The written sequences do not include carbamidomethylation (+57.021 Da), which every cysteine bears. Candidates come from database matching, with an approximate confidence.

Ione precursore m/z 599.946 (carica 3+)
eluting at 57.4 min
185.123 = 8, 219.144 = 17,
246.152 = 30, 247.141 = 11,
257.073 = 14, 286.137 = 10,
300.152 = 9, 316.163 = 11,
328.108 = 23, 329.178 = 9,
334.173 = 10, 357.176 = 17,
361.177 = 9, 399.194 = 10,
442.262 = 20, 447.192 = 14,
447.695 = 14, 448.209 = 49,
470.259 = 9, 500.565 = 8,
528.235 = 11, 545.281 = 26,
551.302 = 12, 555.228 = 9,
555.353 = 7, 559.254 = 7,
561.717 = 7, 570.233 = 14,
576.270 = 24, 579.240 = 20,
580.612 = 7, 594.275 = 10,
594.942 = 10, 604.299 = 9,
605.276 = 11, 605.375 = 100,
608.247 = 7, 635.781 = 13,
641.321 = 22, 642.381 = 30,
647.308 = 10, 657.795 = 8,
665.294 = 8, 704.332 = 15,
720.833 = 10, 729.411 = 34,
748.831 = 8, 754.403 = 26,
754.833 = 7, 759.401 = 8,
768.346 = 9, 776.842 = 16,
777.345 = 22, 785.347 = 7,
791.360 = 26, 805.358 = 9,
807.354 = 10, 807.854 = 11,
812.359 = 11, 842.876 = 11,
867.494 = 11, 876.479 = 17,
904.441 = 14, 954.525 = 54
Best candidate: LADGLLGTDLSGAQSDAR plus a calcium ion in place of two protons (+37.947 Da), site not determined, 90%
Protein match: Uncharacterized protein gp29 (gp29, A9J7B2); Precursor neutral mass: 1796.816 Da
Peak identities: y2 246.152 | DGL internal 286.137 | b3 300.152 | a4 329.178 | b4 357.176 | y3 361.177 | a5 442.262 | y4 448.209 | b5 470.259 | y5 576.270 | precursor-NH3 3+ 594.275 | y12 2+ 608.247 | y6 647.308 | y7 704.332 | y8 791.360 | y16 2+ 807.354 | y16 2+ isotope 807.854 | y17 2+ 842.876 | y9 904.441

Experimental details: Organism(s): Pseudomonas phage LUZ19. The peptides result from digestion with trypsin. Instrument for these spectra: impact II.